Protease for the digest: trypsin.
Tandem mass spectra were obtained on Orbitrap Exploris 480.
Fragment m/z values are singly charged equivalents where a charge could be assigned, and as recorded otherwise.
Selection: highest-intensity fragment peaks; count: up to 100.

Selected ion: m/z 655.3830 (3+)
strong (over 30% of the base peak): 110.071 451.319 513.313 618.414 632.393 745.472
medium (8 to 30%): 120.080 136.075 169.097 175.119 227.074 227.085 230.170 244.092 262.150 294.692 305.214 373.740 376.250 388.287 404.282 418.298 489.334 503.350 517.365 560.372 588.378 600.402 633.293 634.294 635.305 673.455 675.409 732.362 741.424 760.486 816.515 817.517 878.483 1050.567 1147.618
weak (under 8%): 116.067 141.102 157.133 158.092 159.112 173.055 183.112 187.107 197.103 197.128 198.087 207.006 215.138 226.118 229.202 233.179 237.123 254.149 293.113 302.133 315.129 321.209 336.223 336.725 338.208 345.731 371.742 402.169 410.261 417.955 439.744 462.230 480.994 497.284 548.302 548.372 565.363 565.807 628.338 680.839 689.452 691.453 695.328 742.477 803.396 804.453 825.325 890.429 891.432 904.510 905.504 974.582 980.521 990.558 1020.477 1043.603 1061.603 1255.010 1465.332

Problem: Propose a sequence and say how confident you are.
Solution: (+304.21)-AIALSVDSVESHK(+304.21)
Confidence: 0.99
Next best: nothing close

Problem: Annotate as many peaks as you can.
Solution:
y1 451.319
y2 588.378
y2(2+) 294.692
y3 675.409
y3(2+) 338.208
y4 804.453
y6 990.558
b1 376.250
b2 489.334
b3 560.372
b4 673.455
b5 760.486
b7 974.582
b5-H2O 742.477
b8-H2O 1043.603
internal SVD 302.133
imm. H 110.071
whole tag 305.214

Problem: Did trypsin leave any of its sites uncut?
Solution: Zero missed sites.

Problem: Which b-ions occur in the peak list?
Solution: b1, b2, b3, b4, b5 and b7.

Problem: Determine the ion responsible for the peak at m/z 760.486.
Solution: m/z: 760.486 | Ion: b5 | Description: the first 5 residues (AIALS), charge 1+